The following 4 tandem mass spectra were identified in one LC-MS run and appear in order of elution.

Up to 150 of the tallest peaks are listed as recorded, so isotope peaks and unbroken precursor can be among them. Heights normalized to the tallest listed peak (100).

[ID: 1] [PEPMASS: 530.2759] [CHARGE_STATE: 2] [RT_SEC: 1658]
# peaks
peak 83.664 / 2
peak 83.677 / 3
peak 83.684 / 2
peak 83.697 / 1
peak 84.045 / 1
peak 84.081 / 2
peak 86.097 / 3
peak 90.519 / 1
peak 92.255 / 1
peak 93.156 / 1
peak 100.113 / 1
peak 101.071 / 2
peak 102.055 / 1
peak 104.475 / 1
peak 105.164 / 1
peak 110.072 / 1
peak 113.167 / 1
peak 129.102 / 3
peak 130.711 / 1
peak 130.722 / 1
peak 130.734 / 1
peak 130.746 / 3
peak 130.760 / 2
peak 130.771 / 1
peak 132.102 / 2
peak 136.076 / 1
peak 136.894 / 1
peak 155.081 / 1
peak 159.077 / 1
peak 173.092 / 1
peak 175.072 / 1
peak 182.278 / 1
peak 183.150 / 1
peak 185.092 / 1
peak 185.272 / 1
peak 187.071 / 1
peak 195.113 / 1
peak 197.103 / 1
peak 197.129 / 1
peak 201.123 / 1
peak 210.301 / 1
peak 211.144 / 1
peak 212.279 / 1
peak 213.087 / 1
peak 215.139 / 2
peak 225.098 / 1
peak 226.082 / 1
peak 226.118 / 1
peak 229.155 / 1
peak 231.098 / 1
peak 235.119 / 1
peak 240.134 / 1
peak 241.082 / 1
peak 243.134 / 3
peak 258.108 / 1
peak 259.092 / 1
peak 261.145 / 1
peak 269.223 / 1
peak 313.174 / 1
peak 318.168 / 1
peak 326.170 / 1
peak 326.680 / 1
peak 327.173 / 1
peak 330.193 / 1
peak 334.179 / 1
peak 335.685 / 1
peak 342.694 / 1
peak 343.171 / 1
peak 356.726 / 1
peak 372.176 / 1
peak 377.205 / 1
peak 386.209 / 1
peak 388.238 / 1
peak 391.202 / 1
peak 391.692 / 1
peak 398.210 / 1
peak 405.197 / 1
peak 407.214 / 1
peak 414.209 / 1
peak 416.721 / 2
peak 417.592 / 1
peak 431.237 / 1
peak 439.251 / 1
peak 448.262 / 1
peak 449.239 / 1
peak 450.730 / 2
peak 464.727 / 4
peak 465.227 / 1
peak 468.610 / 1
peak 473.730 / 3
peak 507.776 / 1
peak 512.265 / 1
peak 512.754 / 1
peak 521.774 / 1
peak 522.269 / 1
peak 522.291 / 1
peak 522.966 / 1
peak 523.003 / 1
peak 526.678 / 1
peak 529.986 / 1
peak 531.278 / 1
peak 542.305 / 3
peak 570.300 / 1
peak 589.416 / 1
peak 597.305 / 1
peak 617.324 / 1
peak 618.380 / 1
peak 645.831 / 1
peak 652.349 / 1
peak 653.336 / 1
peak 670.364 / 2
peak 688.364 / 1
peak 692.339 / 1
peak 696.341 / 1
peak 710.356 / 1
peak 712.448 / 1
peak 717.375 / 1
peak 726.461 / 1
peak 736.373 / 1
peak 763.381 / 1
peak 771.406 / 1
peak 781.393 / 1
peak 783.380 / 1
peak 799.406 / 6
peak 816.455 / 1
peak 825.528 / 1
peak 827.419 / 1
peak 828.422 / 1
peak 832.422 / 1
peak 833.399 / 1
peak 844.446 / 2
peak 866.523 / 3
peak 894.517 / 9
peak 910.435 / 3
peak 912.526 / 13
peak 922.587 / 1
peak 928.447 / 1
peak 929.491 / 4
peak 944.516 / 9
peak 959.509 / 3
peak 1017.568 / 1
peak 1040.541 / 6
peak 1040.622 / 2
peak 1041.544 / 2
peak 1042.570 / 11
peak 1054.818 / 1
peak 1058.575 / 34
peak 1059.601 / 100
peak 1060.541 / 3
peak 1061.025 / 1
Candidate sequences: {"DARAKQEEL": 0.90}
Molecular formula: C43H74N14O17 | Calculated monoisotopic mass: 1058.5356 Da | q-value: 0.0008 | Organism: Homo sapiens
Annotated peaks: 132.102 y(1), 261.145 y(2), 717.375 y(6), 944.516 y(8), 187.071 b(2), 343.171 b(3), 414.209 b(4), 542.305 b(5), 670.364 b(6), 335.685 b(6)^2+, 799.406 b(7), 928.447 b(8), 464.727 b(8)^2+, 243.134 y(2)-H2O, 372.176 y(3)-H2O, 652.349 b(6)-H2O, 653.336 b(6)-NH3, 326.680 b(6)-H2O^2+, 327.173 b(6)-NH3^2+, 781.393 b(7)-H2O, 391.202 b(7)-H2O^2+, 391.692 b(7)-NH3^2+, 910.435 b(8)-H2O, 159.077 a(2), 771.406 a(7), 84.045 immonium E-H2O, 84.081 immonium K-NH3, 86.097 immonium L/I, 101.071 immonium Q, 102.055 immonium E, 465.227 b(8)^2+ M+1

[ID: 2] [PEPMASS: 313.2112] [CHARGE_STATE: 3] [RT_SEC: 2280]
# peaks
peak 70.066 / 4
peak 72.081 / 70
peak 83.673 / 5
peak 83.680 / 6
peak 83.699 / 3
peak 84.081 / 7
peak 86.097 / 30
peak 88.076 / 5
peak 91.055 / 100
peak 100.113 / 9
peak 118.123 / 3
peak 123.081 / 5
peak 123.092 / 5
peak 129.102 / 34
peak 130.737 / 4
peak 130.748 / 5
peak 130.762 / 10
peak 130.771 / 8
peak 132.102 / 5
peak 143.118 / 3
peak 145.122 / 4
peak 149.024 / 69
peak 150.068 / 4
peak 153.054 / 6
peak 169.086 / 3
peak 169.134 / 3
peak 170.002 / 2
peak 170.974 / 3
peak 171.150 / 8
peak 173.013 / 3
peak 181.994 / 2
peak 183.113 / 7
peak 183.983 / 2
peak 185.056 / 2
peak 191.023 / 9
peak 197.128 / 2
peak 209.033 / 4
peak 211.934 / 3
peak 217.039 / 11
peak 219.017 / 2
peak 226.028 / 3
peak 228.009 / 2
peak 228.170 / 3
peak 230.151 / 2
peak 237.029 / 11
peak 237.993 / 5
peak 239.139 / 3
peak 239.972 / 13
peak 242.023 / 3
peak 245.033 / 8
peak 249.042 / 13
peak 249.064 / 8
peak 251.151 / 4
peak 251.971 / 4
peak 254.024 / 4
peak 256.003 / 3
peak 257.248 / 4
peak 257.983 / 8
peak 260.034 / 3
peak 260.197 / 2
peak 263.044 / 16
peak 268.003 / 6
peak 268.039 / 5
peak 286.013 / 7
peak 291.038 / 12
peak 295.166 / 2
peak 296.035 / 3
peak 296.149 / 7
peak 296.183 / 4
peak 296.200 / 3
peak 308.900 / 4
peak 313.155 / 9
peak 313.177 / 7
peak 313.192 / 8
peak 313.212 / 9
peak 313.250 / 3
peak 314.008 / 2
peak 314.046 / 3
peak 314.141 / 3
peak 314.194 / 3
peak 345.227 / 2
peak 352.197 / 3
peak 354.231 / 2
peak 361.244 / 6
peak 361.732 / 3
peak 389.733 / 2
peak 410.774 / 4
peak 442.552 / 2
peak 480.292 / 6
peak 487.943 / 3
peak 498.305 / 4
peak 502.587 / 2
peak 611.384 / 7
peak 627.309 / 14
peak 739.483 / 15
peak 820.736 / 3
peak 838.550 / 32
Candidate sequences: {"VVKLHTKL": 0.99}
Molecular formula: C44H80N12O10 | Calculated monoisotopic mass: 936.6120 Da | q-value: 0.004 | Organism: Homo sapiens
Annotated peaks: 132.102 y(1), 260.197 y(2), 361.244 y(3), 498.305 y(4), 611.384 y(5), 739.483 y(6), 838.550 y(7), 480.292 y(4)-H2O, 361.732 y(6)-NH3^2+, 410.774 y(7)-H2O^2+, 171.150 a(2), 313.212 parent^3+, 352.197 LHT internal, 72.081 immonium V, 84.081 immonium K-NH3, 86.097 immonium L/I

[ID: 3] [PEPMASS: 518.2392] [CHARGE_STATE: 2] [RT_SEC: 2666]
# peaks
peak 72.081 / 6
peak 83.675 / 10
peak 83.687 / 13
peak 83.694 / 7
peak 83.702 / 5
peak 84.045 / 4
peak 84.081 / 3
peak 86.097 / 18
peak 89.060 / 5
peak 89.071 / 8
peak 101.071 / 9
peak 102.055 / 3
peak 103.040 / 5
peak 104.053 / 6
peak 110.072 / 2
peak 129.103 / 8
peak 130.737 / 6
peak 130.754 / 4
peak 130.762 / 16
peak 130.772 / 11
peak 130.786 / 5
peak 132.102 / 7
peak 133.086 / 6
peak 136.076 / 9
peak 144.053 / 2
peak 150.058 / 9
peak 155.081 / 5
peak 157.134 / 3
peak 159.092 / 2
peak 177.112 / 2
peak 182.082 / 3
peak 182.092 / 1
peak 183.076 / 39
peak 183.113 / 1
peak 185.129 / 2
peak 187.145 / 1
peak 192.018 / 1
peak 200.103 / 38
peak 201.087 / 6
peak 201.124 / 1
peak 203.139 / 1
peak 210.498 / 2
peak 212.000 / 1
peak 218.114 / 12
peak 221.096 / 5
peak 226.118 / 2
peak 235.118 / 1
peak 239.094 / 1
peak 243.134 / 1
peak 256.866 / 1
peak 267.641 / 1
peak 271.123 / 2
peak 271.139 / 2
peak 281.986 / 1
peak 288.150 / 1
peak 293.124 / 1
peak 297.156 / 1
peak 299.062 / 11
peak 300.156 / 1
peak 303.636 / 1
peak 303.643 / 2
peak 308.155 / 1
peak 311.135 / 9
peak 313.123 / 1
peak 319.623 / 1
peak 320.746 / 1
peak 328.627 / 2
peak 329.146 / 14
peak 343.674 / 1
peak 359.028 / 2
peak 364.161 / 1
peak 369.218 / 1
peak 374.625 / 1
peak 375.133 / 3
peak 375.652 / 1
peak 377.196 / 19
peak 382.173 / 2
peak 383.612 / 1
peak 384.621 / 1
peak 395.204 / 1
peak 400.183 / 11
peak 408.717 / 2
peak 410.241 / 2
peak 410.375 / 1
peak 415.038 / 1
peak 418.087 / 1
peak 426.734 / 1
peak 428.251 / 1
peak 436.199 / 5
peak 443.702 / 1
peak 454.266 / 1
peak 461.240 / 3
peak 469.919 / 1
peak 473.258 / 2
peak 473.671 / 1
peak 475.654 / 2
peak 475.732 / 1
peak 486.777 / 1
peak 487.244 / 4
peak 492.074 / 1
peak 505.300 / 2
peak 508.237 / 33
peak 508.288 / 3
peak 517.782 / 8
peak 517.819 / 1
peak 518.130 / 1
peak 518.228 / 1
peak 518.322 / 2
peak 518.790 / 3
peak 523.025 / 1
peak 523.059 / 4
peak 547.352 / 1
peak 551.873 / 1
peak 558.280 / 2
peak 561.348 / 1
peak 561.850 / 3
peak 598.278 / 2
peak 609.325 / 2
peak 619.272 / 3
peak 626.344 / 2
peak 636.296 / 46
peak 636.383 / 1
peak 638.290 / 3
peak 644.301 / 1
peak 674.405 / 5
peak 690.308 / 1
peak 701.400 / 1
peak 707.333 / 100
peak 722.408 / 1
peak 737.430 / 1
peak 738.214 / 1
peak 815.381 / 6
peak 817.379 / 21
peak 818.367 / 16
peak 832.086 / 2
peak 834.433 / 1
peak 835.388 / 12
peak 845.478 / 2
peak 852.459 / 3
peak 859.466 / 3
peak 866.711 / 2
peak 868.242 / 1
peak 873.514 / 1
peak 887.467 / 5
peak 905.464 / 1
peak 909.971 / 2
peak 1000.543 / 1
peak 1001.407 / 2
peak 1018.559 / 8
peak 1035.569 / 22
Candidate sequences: {"(+42.01)-SAQAQMRAM": 0.99}
Molecular formula: C40H70N14O14S2 | Calculated monoisotopic mass: 1034.4637 Da | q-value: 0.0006 | Organism: Homo sapiens
Annotated peaks: 150.058 y(1), 221.096 y(2), 377.196 y(3), 508.237 y(4), 636.296 y(5), 707.333 y(6), 835.388 y(7), 201.087 b(2), 329.146 b(3), 400.183 b(4), 815.381 b(7), 619.272 y(5)-NH3, 690.308 y(6)-NH3, 818.367 y(7)-NH3, 183.076 b(2)-H2O, 311.135 b(3)-H2O, 382.173 b(4)-H2O, 102.055 a(1), 200.103 AQ internal, 271.139 AQA internal, 288.150 MR internal, 487.244 AQMR internal, 84.045 immonium Q-NH3, 101.071 immonium Q, 104.053 immonium M

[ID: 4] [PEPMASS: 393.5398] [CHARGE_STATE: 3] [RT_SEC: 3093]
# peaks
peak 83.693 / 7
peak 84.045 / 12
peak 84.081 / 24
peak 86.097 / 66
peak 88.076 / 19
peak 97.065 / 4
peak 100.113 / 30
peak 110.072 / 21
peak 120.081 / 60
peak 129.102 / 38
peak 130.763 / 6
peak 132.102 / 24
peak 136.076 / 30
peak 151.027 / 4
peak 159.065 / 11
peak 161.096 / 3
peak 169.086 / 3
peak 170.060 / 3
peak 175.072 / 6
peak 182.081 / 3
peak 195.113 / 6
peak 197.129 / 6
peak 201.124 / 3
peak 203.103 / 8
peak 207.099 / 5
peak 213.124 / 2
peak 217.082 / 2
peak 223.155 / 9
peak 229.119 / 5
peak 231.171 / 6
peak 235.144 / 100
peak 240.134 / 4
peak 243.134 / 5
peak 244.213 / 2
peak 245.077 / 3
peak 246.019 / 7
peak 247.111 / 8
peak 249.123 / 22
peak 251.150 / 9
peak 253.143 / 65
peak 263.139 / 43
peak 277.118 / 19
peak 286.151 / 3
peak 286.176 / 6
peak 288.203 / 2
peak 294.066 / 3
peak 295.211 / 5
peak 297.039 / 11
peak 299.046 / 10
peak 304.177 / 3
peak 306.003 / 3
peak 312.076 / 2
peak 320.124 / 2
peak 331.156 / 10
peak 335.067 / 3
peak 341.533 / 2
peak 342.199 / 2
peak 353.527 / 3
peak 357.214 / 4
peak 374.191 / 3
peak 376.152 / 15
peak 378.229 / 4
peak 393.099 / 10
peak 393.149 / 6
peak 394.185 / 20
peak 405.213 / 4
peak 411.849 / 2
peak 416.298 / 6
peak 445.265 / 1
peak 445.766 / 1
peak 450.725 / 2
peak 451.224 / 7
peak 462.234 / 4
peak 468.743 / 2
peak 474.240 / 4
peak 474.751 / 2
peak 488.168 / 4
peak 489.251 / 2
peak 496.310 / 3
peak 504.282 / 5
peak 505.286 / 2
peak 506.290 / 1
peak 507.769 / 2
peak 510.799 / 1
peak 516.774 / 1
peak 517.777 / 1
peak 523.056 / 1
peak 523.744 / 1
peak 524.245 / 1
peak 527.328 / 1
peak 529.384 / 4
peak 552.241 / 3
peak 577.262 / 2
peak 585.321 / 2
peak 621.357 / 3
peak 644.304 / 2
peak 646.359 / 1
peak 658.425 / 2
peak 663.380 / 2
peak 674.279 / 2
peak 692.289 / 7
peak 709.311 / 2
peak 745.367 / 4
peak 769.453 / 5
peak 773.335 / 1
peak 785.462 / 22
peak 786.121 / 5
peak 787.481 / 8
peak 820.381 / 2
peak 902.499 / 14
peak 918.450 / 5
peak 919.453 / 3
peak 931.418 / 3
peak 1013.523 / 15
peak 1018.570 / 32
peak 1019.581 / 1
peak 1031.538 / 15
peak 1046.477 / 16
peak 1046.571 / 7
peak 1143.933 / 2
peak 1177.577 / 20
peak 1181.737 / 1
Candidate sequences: {"FEDEEIKRL": 0.99}
Molecular formula: C52H83N13O18 | Calculated monoisotopic mass: 1177.5979 Da | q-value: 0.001 | Organism: Homo sapiens
Annotated peaks: 132.102 y(1), 288.203 y(2), 416.298 y(3), 529.384 y(4), 658.425 y(5), 902.499 y(7), 1031.538 y(8), 277.118 b(2), 769.453 y(6)-H2O, 1013.523 y(8)-H2O, 249.123 a(2), 527.328 EIKR internal, 84.045 immonium E-H2O, 84.081 immonium K-NH3, 86.097 immonium L/I, 120.081 immonium F
Looks chimeric with: KEFGDDKVQL [z=3] - 405.213 b(3), 462.234 b(4), 577.262 b(5), 692.289 b(6), 820.381 b(7), 919.453 b(8)

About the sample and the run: The origin of the sample is Homo sapiens. Experimental condition: material: lung tumor tissue; clinical group: non-small cell lung carcinoma; extract: MHC class I immunoprecipitation (W6/32), eluted peptides. The experiment did not involve protease digestion of the sample. Note that the instrument was orbitrap.